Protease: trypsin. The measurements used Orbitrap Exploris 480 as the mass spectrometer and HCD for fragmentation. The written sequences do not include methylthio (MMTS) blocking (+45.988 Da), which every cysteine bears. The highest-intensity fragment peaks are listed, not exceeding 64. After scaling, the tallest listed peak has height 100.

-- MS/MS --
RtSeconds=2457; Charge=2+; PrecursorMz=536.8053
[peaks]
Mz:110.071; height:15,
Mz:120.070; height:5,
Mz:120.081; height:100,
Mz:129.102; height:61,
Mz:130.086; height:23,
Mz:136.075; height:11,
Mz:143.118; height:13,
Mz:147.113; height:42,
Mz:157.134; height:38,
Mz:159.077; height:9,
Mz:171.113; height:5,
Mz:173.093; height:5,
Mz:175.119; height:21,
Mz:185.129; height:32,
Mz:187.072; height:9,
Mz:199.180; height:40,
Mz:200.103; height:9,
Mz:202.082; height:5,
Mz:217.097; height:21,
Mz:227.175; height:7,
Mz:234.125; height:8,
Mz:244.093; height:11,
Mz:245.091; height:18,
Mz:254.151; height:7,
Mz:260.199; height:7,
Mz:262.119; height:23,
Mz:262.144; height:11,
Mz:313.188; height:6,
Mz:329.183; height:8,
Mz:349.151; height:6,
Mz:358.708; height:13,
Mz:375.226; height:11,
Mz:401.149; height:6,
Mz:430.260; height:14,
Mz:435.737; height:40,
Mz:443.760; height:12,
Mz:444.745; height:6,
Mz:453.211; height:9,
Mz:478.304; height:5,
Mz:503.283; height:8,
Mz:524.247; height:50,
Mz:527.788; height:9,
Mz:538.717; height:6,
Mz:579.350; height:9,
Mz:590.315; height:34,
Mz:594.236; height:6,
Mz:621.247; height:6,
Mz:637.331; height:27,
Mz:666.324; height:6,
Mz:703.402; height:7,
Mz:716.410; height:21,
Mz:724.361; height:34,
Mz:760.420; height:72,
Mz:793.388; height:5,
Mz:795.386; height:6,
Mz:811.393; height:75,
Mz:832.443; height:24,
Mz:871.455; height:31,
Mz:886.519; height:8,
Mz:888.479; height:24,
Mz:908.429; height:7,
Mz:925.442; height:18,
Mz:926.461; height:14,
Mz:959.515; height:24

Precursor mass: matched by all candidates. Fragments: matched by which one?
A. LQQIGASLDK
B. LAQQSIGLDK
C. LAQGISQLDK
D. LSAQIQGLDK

C: LAQGISQLDK. b and y ions that find a matching peak: 6 for A, 9 for B, 12 for C and 4 for D.

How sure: 99%
Fragment assignments:
129.102	y1-H2O
130.086	y1-NH3
147.113	y1
157.134	a2
185.129	b2
262.144	y2
313.188	b3
329.183	int ISQ
375.226	y3
435.737	y8-H2O^2
444.745	y8^2
503.283	y4
590.315	y5
703.402	y6
760.420	y7
871.455	y8-NH3
888.479	y8
959.515	y9
Further peaks fit a co-eluting peptide: FNSSIAYDR, 2+, precursor 536.76. Ions: y1 175.119, b2 262.119, b3 349.151, y3 453.211, y4 524.247, y5 637.331, y6 724.361, y7 811.393, y8 925.442